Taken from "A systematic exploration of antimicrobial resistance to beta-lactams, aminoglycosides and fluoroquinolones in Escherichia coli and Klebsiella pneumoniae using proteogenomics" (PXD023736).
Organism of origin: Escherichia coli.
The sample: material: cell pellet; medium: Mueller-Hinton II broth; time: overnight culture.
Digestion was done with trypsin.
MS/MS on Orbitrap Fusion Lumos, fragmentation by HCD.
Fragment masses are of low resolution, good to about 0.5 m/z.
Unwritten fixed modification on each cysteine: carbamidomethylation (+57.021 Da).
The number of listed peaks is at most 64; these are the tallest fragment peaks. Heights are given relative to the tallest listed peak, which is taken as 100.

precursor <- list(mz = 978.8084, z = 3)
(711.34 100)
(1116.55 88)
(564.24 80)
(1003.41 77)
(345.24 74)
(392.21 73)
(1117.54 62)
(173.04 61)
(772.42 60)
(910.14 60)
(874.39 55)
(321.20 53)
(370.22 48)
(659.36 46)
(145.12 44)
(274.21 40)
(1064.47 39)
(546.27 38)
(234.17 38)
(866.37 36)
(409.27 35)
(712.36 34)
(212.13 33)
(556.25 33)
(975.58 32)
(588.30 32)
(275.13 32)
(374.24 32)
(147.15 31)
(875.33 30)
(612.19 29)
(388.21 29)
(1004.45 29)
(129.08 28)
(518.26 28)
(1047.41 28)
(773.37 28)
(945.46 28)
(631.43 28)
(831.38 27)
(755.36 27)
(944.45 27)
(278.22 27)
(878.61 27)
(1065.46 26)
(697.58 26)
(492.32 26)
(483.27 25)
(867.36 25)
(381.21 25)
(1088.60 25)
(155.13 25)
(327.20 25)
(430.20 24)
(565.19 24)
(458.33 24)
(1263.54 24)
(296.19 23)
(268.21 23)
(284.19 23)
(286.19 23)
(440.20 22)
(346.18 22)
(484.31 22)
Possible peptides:
#1 ATGDIATVHHLPPTLM(ox)AQW(kyn)YFGDASSK (0.90)
Modifications: oxidation on M16 and oxidation to kynurenine on W19
Intensity explained: 60%
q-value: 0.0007
Residues whose order the peaks leave open: A1-T2, G3-D4, A6-H9, P12-M16, A17-Q18, G22-D23
Peak identities: y1 = 147.15 | y2 = 234.17 | y3 = 321.20 | y4 = 392.21 | y6 = 564.24 | y7 = 711.34 | y8 = 874.39 | y9 = 1064.47 | y11 = 1263.54 | y16^2 = 910.14 | b2 = 173.04 | b4 = 345.24 | b5 = 458.33 | b9 = 866.37 | b10 = 1003.41 | b11 = 1116.55 | y1-18 = 129.08 | y9-17 = 1047.41 | b2-18 = 155.13 | b3-18 = 212.13 | b4-18 = 327.20 | b5-18 = 440.20 | b14-18^2 = 697.58 | a2 = 145.12 | a5 = 430.20 | a11 = 1088.60 | y6 iso1 = 565.19 | y7 iso1 = 712.36 | b9 iso1 = 867.36 | y8 iso1 = 875.33 | b10 iso1 = 1004.45 | y9 iso1 = 1065.46 | b11 iso1 = 1117.54